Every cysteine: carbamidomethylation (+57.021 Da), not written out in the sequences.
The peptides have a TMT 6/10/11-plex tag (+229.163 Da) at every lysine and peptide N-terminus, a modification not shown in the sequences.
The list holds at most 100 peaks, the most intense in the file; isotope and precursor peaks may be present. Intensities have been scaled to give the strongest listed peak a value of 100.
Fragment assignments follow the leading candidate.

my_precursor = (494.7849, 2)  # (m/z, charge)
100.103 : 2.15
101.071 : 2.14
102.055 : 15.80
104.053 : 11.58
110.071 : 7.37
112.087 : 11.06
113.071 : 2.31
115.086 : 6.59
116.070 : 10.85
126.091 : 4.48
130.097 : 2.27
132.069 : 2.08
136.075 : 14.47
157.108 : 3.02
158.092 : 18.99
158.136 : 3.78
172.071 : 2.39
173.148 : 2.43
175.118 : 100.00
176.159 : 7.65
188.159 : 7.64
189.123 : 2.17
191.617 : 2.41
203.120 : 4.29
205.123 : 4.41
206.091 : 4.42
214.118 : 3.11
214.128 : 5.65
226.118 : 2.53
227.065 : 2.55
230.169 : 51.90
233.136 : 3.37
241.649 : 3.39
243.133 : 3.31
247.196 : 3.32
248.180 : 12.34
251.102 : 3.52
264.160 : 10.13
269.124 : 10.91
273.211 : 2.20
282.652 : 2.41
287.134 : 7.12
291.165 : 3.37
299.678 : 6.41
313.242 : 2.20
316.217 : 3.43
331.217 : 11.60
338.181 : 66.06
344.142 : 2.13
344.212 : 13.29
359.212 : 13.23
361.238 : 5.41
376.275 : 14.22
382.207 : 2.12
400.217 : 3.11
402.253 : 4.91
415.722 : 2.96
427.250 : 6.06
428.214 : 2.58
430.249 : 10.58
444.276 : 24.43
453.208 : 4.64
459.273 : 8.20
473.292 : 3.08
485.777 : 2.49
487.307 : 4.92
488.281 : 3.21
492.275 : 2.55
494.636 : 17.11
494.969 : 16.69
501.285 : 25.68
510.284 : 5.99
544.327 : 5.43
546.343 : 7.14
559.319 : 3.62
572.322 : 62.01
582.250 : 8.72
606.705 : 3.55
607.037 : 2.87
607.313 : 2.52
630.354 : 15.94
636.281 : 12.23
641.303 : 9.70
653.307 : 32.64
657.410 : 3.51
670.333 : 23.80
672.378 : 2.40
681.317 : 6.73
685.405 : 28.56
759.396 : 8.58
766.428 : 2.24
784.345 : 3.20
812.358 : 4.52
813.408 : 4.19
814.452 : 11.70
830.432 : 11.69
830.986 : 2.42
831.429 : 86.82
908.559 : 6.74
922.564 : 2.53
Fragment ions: y1 +R at 175.118, y4 +ALE at 488.281, y5 +A at 559.319, y6 +A at 630.354, b1 +E at 359.212, b2 +A at 430.249, b3 +A at 501.285, b4 +A at 572.322, b5 +L at 685.405, b6 +E at 814.452, y1-H2O at 157.108, y1-NH3 at 158.092, y2-NH3 at 287.134, y3-NH3 at 400.217, a1 at 331.217, a2 at 402.253, a3 at 473.292, a4 at 544.327, a5 at 657.410, prec-H2O^2+ at 485.777, internal AAA at 214.118, imm. E at 102.055, imm. R-NH3 at 112.087, tag ion at 230.169
Shortlist: {"EAAALER": "95%"}
Chemical formula: C39[13C]4H74N11[15N]O14
Calculated monoisotopic mass: 987.5552 Da
Mass error: +0.0 ppm
Intensity explained: 40%
Protein: G domain-containing protein (NEMVEDRAFT_v1g218210, A7SVQ4)
Organism: Nematostella vectensis

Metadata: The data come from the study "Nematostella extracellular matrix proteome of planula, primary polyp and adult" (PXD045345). Sample from Nematostella vectensis. Experimental condition: material: decellularized mesoglea (extracellular matrix). Cleavage enzyme: trypsin. Acquisition was done on Q Exactive.